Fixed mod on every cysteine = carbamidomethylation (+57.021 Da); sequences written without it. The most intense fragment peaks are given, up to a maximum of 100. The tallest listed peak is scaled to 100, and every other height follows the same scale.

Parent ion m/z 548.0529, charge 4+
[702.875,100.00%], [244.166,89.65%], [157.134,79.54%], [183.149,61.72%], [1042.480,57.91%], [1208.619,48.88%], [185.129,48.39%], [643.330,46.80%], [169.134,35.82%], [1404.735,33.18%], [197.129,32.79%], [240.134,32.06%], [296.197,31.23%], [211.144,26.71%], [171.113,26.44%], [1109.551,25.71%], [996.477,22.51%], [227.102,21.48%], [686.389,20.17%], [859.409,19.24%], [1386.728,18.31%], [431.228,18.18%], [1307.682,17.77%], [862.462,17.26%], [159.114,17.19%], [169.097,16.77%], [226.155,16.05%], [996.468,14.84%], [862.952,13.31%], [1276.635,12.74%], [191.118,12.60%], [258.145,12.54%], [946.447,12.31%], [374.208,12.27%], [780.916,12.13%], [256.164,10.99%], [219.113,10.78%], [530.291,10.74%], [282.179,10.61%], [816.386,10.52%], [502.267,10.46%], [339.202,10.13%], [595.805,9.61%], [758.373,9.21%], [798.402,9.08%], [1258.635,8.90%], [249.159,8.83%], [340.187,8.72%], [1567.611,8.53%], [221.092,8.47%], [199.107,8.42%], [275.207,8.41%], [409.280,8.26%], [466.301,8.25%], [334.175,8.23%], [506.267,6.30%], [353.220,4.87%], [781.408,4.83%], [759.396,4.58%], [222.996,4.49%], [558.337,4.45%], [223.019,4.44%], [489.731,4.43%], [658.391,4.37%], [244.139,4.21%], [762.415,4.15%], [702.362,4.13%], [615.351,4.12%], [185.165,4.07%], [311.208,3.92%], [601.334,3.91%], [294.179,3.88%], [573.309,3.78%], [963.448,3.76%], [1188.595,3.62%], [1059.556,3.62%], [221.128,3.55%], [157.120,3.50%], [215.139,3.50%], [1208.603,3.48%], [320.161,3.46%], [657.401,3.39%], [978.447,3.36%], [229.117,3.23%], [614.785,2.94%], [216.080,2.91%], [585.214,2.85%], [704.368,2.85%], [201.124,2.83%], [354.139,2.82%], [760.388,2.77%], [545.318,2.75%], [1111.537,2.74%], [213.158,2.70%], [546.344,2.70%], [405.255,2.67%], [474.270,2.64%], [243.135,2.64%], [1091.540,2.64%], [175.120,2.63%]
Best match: AIAPIYGVPVVLHTDHCAKK
Confidence: 99%
Modifications: only the fixed ones
Theoretical neutral mass: 2188.1827 Da
Precursor error: -0.1 ppm
Share of listed intensity explained: 47%
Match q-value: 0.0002
From protein: Fructose-bisphosphate aldolase (BJF96_g46, A0A2J8D910)
Species: Verticillium dahliae
Observed mass: 2188.182 Da
Order taken from the database: C17-A18
Ion assignments:
| m/z | ion |
|---|---|
| 157.13 | a2+ |
| 185.13 | b2+ |
| 256.16 | b3+ |
| 275.21 | y2+ |
| 282.18 | int IAP |
| 296.20 | int VPV |
| 320.16 | int YGV |
| 334.18 | int IYG |
| 353.22 | b4+ |
| 354.14 | int HTD |
| 374.21 | int PIY |
| 409.28 | int PVVL |
| 431.23 | int PIYG |
| 466.30 | b5+ |
| 489.73 | y8-H2O++ |
| 506.27 | y4+ |
| 530.29 | y19++++ |
| 595.81 | y10-H2O++ |
| 643.33 | y5+ |
| 658.39 | a7+ |
| 686.39 | b7+ |
| 702.88 | y12++ |
| 758.37 | y6+ |
| 780.92 | y14++ |
| 859.41 | y7+ |
| 862.46 | y15++ |
| 978.45 | y8-H2O+ |
| 996.47 | y8+ |
| 1091.54 | y9-H2O+ |
| 1109.55 | y9+ |
| 1208.62 | y10+ |
| 1307.68 | y11+ |
| 1386.73 | y12-H2O+ |
| 1404.74 | y12+ |

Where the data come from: This one is from Verticillium dahliae JR2. Mycelia grown 2 days in simulated xylem medium in light; GFP-trap pull-down; chloroform-methanol extraction; trypsin digestion with RapiGest; StageTip cleanup; LC-MS/MS on Q Exactive HF (HCD); MaxQuant/Perseus label-free analysis. Enzyme used for proteolysis: trypsin. Acquired on Q Exactive HF. Multiply charged fragments may be listed at their singly charged m/z, since the data were charge-deconvoluted.